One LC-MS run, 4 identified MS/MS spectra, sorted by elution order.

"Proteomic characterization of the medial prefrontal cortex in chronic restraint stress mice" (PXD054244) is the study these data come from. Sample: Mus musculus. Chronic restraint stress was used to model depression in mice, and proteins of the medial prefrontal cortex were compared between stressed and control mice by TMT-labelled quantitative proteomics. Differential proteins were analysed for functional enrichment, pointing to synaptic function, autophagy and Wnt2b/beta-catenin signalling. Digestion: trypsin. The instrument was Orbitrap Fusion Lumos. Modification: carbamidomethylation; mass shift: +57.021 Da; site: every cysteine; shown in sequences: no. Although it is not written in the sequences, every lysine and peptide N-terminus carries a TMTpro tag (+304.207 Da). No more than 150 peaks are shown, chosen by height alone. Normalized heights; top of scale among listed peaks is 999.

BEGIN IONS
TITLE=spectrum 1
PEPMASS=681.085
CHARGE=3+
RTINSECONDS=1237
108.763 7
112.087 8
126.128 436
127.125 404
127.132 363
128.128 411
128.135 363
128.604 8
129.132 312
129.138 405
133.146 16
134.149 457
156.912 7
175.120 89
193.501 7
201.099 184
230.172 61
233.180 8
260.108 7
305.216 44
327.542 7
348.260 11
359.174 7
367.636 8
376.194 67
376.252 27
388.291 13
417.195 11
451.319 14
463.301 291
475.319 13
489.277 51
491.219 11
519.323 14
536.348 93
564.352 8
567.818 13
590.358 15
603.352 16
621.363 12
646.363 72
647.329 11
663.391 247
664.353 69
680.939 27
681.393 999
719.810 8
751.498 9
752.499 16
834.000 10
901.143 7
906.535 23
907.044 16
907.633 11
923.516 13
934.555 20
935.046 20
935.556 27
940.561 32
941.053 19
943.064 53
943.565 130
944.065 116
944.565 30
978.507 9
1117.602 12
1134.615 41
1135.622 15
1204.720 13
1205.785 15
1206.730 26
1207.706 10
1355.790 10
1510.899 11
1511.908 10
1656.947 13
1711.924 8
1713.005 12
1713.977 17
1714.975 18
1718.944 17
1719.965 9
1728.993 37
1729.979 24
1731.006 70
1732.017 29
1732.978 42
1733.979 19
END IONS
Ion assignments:
ion	m/z
y1	175.120
y3	376.194
y4	491.219
y5	923.516
y7	1134.615
y7²⁺	567.818
b1	376.252
b2	475.319
b3	907.633
y3-NH3	359.174
y7-NH3	1117.602
a1	348.260
imm R-NH3	112.087
cleaved tag	305.216
reporter ion	126.128
reporter ion	127.125
reporter ion	127.132
reporter ion	128.128
reporter ion	128.135
reporter ion	129.132
reporter ion	129.138
reporter ion	133.146
reporter ion	134.149
y7 isotope	1135.622
Candidate peptides:
- AVKPNKDNSR 0.90
Elemental formula: C70[13C]21H156N20[15N]6O25; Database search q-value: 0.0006; Protein's organism: Mus musculus; Precursor neutral mass: 2040.233 Da; Order not fixed by the main ion series: P4-N5, N8-S9

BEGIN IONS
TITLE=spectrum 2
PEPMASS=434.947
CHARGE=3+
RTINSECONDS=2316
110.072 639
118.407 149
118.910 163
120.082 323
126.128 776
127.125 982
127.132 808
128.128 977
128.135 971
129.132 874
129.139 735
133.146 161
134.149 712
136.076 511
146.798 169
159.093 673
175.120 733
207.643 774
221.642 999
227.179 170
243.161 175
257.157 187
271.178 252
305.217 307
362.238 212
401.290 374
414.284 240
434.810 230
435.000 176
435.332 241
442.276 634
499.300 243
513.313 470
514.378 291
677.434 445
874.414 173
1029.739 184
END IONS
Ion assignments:
ion	m/z
y1	175.120
y3	401.290
y4	514.378
y5	677.434
b1	442.276
b1²⁺	221.642
b2	513.313
y2-NH3	271.178
a1	414.284
internal LI	227.179
imm H	110.072
imm Y	136.076
cleaved tag	305.217
reporter ion	126.128
reporter ion	127.125
reporter ion	127.132
reporter ion	128.128
reporter ion	128.135
reporter ion	129.132
reporter ion	129.139
reporter ion	133.146
reporter ion	134.149
Candidate peptides:
- HALYLIIR 0.99
Elemental formula: C56[13C]7H104N14[15N]2O13; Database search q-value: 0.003; Protein's organism: Mus musculus; Precursor neutral mass: 1301.819 Da; Order not fixed by the main ion series: none

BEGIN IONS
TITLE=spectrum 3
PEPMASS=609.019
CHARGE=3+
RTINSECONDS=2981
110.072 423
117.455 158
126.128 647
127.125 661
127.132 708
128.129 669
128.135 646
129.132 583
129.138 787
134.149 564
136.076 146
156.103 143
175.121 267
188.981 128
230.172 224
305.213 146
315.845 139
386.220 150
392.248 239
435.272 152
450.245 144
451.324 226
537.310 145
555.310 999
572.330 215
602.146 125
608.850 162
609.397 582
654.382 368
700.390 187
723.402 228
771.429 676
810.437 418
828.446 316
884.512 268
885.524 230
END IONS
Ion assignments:
ion	m/z
y1	175.121
y3	435.272
y4	572.330
y5	700.390
y6	771.429
y6²⁺	386.220
y7	884.512
b1	392.248
b2	555.310
b3	654.382
b5	828.446
b2-H2O	537.310
b4-H2O	723.402
b5-H2O	810.437
internal LAQH	450.245
imm H	110.072
imm Y	136.076
reporter ion	126.128
reporter ion	127.125
reporter ion	127.132
reporter ion	128.129
reporter ion	128.135
reporter ion	129.132
reporter ion	129.138
reporter ion	134.149
Candidate peptides:
- SYVSSLLAQHLFR 0.99
Elemental formula: C78[13C]7H134N20[15N]2O22; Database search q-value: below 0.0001; Protein's organism: Mus musculus; Precursor neutral mass: 1824.035 Da; Order not fixed by the main ion series: L11-F12

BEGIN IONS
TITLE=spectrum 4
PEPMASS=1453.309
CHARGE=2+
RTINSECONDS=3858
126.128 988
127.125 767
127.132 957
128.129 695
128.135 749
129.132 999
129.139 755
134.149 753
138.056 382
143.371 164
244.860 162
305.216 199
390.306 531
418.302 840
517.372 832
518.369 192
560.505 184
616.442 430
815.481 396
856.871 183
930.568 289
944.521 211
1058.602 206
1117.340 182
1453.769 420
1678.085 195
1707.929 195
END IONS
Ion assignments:
ion	m/z
y8	815.481
y9	944.521
b1	418.302
b2	517.372
b3	616.442
b6	930.568
a1	390.306
cleaved tag	305.216
reporter ion	126.128
reporter ion	127.125
reporter ion	127.132
reporter ion	128.129
reporter ion	128.135
reporter ion	129.132
reporter ion	129.139
reporter ion	134.149
Candidate peptides:
- IVVQGEPGDEFFIILEGTAAVLQR 0.90
Elemental formula: C127[13C]7H214N30[15N]2O39; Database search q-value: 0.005; Protein's organism: Mus musculus; Precursor neutral mass: 2904.603 Da; Order not fixed by the main ion series: Q4-E6, P7-L15, G17-R24